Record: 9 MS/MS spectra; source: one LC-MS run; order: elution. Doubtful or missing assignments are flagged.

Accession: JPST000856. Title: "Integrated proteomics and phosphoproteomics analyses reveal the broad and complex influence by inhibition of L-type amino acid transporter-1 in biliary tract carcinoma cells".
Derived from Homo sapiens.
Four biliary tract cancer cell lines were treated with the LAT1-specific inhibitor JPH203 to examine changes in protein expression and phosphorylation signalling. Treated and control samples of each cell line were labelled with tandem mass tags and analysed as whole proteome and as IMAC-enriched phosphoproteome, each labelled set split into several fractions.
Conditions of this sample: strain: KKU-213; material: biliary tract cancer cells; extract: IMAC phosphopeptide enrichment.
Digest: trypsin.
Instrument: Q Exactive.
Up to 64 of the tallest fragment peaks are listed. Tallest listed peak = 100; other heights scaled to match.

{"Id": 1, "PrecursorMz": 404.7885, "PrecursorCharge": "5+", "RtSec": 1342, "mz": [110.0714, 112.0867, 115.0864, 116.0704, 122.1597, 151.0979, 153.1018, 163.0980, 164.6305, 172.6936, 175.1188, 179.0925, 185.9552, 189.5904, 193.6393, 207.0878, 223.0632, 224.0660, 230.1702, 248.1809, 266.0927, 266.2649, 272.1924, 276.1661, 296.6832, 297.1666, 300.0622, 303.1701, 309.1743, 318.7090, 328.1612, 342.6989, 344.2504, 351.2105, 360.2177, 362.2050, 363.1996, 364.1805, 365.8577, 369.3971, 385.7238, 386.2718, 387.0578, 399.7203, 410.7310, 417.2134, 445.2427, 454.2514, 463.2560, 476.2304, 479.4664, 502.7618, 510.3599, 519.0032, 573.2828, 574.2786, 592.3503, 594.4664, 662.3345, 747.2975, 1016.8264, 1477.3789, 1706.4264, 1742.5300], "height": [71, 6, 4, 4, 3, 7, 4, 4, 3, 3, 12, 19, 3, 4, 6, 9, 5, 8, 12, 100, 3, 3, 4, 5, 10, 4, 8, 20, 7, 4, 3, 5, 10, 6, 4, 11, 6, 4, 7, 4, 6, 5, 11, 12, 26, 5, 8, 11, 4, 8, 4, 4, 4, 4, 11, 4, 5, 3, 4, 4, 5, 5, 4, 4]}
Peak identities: no assignments
Potential peptides: unassigned

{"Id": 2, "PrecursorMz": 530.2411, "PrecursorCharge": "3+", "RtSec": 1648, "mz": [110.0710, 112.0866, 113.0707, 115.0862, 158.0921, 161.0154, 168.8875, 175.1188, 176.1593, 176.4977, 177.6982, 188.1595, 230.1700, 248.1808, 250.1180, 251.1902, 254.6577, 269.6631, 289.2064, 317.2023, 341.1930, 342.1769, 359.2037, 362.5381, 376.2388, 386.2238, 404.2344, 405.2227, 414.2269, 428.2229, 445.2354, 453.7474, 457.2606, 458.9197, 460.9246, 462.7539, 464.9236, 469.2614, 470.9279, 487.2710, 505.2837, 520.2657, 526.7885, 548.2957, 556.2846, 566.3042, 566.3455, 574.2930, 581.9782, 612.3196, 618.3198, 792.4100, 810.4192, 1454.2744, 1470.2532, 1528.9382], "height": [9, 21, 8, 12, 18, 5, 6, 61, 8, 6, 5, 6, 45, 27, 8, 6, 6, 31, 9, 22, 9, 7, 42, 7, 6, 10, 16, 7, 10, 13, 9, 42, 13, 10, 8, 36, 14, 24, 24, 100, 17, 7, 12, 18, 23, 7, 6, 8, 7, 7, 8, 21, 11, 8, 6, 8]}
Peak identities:
  175.1188 y1
  359.2037 y3
  317.2023 b1
  404.2344 b2
  158.0921 y1-17
  341.1930 y3-18
  342.1769 y3-17
  428.2229 y4-98
  556.2846 y5-98
  405.2227 y7-98(2+)
  453.7474 y8-98(2+)
  386.2238 b2-18
  487.2710 b3-98
  289.2064 a1
  376.2388 a2
  112.0866 imm R-17
  230.1700 intact tag
Potential peptides:
1. [+229.1629]-SST[+79.9663]PPRQS[+79.9663]PSR (very likely, 90%)
2. [+229.1629]-SST[+79.9663]PPRQSPS[+79.9663]R (long shot, 5%)

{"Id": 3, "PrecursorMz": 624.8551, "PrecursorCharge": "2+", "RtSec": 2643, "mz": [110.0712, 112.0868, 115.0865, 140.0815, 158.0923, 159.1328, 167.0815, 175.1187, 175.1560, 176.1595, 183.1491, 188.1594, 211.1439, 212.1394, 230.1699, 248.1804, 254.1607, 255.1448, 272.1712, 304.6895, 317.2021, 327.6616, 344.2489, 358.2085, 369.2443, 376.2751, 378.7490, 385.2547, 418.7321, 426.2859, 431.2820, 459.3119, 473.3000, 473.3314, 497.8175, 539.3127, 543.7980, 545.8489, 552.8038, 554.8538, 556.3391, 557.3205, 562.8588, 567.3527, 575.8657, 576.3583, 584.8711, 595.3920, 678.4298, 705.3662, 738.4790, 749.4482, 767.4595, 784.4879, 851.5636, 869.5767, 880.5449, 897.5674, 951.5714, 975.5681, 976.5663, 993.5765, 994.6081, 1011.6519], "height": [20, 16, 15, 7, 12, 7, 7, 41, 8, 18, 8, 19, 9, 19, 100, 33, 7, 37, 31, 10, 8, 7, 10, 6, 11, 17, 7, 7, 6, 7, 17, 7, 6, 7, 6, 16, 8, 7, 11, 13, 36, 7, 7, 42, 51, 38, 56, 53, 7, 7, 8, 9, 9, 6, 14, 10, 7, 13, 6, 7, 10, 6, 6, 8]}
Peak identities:
  175.1187 y1
  272.1712 y2
  385.2547 y3
  595.3920 y5
  317.2021 b1
  473.3000 b2
  158.0923 y1-17
  254.1607 y2-18
  255.1448 y2-17
  678.4298 y6-98
  556.3391 b3-98
  575.8657 parent-98(2+)
  112.0868 imm R-17
  230.1699 intact tag
Potential peptides:
1. [+229.1629]-SRT[+79.9663]PLLPR (near certain, 99%)

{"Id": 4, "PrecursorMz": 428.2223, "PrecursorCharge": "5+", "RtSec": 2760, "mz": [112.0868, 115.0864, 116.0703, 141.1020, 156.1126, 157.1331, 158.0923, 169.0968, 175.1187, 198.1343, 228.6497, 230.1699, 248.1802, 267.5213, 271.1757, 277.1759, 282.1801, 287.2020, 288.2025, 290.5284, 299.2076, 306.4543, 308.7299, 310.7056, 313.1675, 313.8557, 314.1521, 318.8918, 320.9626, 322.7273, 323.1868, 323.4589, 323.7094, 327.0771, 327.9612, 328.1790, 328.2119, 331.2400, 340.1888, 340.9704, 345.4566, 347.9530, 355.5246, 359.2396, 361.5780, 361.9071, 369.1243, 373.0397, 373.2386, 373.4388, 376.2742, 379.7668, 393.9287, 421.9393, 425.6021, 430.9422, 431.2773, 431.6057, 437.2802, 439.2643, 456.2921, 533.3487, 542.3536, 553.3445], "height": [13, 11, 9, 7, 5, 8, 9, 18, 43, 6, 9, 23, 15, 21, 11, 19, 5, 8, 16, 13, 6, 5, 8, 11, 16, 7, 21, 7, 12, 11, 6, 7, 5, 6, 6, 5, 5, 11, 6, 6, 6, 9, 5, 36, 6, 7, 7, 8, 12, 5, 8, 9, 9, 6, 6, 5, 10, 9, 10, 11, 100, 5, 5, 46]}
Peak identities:
  175.1187 y1
  359.2396 y3
  456.2921 y4
  228.6497 y4(2+)
  553.3445 y5
  277.1759 y5(2+)
  158.0923 y1-17
  439.2643 y4-17
  282.1801 internal PIA
  112.0868 imm R-17
  230.1699 intact tag
Potential peptides:
1. [+229.1629]-M[+15.9949]YSY[+79.9663]PARVPPPPPIAR (toss-up, 45%)
2. [+229.1629]-M[+15.9949]Y[+79.9663]SYPARVPPPPPIAR (long shot, 25%)
3. [+229.1629]-M[+15.9949]YS[+79.9663]YPARVPPPPPIAR (long shot, 20%)

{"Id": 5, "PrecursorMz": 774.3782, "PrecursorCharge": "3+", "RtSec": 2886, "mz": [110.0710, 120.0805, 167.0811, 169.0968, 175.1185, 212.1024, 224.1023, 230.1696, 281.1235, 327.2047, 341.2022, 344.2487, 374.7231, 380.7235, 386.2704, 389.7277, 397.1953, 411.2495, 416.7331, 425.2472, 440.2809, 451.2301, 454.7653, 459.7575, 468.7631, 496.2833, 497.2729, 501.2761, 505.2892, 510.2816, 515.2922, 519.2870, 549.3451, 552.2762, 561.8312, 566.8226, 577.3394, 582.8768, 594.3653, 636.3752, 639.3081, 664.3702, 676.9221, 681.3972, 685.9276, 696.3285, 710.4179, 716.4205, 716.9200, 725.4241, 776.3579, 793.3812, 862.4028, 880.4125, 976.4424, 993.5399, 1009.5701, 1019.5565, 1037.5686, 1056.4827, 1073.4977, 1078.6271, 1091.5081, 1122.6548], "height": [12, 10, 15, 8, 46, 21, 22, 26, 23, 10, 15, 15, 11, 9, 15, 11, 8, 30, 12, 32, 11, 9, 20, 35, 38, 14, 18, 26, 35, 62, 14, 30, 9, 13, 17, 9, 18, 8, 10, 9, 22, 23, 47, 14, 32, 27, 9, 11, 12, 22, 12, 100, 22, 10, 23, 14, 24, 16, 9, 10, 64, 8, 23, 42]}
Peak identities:
  175.1185 y1
  451.2301 y3
  552.2762 y4
  639.3081 y5
  696.3285 y6
  793.3812 y7
  397.1953 y7(2+)
  386.2704 b1
  594.3653 b3
  681.3972 b4
  341.2022 b4(2+)
  389.7277 b5(2+)
  425.2472 b6(2+)
  468.7631 b7(2+)
  1037.5686 b8
  519.2870 b8(2+)
  776.3579 y7-17
  862.4028 y8-98
  976.4424 y9-98
  1073.4977 y10-98
  440.2809 b2-17
  577.3394 b3-17
  664.3702 b4-17
  380.7235 b5-18(2+)
  416.7331 b6-17(2+)
  459.7575 b7-18(2+)
  1019.5565 b8-18
  510.2816 b8-18(2+)
  566.8226 b9-18(2+)
  1009.5701 a8
  169.0968 internal PA
  212.1024 internal PN
  110.0710 imm H
  120.0805 imm F
  230.1696 intact tag
Potential peptides:
1. [+229.1629]-RAHSPASTLPNS[+79.9663]PGSTFER (likely, 75%)
2. [+229.1629]-RAHSPAST[+79.9663]LPNSPGSTFER (long shot, 20%)
3. [+229.1629]-RAHSPAS[+79.9663]TLPNSPGSTFER (long shot, 5%)

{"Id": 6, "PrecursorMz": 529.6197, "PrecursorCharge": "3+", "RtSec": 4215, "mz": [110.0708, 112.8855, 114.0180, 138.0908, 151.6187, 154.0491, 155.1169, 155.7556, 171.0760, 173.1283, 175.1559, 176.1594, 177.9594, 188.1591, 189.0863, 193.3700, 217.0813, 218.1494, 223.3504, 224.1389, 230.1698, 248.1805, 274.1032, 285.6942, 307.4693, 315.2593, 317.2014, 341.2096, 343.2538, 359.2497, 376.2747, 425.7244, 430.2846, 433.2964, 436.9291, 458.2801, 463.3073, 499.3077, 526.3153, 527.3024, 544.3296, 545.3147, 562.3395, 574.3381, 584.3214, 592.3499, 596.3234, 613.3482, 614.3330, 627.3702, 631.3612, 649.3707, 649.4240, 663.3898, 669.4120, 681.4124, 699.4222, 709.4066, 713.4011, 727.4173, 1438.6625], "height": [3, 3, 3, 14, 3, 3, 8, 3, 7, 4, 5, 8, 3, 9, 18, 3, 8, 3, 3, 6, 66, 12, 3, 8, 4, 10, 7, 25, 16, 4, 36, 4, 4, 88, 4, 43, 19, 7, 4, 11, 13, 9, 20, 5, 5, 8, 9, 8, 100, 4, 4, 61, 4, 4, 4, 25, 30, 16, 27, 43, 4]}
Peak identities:
  376.2747 y1
  433.2964 y2
  562.3395 y3
  649.3707 y4
  343.2538 b1
  458.2801 b2
  545.3147 b3
  359.2497 y1-17
  544.3296 y3-18
  631.3612 y4-18
  527.3024 b3-18
  614.3330 b4-98
  727.4173 b5-98
  315.2593 a1
  430.2846 a2
  189.0863 internal SE-28
  217.0813 internal SE
  274.1032 internal SEG
  230.1698 intact tag
Potential peptides:
1. [+229.1629]-LDSS[+79.9663]IISEGK[+229.1629] (very likely, 95%)

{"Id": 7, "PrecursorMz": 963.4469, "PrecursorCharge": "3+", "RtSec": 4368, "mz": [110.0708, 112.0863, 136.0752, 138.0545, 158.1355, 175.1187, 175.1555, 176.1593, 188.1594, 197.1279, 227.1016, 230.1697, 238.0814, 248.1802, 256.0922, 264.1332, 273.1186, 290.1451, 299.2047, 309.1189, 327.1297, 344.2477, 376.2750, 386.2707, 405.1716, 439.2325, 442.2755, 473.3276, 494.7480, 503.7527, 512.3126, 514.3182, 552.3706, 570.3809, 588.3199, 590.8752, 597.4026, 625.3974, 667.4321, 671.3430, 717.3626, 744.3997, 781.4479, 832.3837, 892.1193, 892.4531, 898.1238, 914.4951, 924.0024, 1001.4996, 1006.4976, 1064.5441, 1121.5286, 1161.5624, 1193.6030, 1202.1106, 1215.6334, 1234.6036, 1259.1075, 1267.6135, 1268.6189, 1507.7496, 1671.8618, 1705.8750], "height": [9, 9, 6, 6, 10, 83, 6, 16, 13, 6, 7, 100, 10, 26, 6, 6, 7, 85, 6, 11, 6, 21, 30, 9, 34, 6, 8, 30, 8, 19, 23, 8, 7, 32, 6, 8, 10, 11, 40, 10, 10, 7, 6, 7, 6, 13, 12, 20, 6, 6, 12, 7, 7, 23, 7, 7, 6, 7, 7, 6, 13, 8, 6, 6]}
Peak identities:
  175.1187 y1
  290.1451 y2
  405.1716 y3
  439.2325 y5(2+)
  1006.4976 y6
  503.7527 y6(2+)
  1121.5286 y7
  1234.6036 y8
  1507.7496 y11
  386.2707 b1
  273.1186 y2-17
  494.7480 y6-18(2+)
  512.3126 b3-98
  625.3974 b4-98
  588.3199 internal K[+229.1629]DD
  717.3626 internal DEK[+229.1629]D
  112.0863 imm R-17
  230.1697 intact tag
Potential peptides:
1. [+229.1629]-RGS[+79.9663]IS[+79.9663]SMSSVSSVLDEK[+229.1629]DDDR (long shot, 25%)
2. [+229.1629]-RGS[+79.9663]ISS[+79.9663]MSSVSSVLDEK[+229.1629]DDDR (long shot, 20%)
3. [+229.1629]-RGS[+79.9663]ISSMS[+79.9663]SVSSVLDEK[+229.1629]DDDR (long shot, 15%)
4. [+229.1629]-RGS[+79.9663]ISSMSS[+79.9663]VSSVLDEK[+229.1629]DDDR (long shot, 10%)

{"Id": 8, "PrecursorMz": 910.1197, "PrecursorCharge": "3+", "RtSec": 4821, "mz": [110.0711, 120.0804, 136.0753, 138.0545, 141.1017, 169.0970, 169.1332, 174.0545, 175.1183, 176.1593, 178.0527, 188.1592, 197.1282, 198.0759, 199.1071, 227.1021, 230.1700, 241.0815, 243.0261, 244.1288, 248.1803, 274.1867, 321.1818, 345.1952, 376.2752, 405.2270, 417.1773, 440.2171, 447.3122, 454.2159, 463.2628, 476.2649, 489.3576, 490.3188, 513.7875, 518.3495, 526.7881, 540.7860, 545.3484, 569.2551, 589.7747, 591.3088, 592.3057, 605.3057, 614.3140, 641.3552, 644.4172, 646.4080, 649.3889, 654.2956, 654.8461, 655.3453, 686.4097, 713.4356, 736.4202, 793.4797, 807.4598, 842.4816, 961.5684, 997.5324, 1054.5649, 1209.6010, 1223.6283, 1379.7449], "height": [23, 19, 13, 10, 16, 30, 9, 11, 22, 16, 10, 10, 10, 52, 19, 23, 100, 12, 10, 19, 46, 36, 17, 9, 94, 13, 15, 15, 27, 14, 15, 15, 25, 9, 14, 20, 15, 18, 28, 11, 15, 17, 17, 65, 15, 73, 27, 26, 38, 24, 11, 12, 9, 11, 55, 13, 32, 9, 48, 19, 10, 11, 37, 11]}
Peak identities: no assignments
Potential peptides: none found

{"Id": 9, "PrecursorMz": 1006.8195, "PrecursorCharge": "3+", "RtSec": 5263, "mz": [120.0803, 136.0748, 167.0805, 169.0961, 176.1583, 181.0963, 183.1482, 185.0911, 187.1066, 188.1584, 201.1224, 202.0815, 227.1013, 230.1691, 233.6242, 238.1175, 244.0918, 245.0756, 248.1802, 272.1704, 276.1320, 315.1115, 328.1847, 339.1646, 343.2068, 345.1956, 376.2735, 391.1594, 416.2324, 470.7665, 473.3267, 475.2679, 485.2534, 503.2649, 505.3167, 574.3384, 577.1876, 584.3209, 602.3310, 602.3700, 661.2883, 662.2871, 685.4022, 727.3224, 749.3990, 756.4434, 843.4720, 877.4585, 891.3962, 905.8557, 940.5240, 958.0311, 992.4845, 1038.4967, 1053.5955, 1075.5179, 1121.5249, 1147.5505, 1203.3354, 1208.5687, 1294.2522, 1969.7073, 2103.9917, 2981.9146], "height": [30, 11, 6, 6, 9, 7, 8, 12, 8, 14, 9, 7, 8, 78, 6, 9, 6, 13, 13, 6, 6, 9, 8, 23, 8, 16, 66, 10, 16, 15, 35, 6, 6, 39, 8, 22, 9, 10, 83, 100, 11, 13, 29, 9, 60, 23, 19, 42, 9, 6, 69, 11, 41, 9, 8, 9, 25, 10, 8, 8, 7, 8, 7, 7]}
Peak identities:
  376.2735 y1
  505.3167 y2
  602.3700 y3
  1038.4967 y7
  345.1956 b1
  416.2324 b2
  503.2649 b3
  602.3310 b4
  749.3990 b5
  877.4585 b6
  992.4845 b7
  1121.5249 b8
  1208.5687 b9
  685.4022 y4-98
  343.2068 y4-98(2+)
  756.4434 y5-98
  843.4720 y6-98
  940.5240 y7-98
  470.7665 y7-98(2+)
  485.2534 b3-18
  584.3209 b4-18
  475.2679 a3
  574.3384 a4
  167.0805 internal PS-18
  169.0961 internal SV-18
  185.0911 internal PS
  187.1066 internal SV
  202.0815 internal SN
  227.1013 internal PE
  244.0918 internal QD
  245.0756 internal DE
  276.1320 internal FQ
  328.1847 internal VLD
  391.1594 internal FQD
  120.0803 imm F
  230.1691 intact tag
Potential peptides:
1. [+229.1629]-DASVFQDESNMSVLDIPSAT[+79.9663]PEK[+229.1629] (near certain, 99%)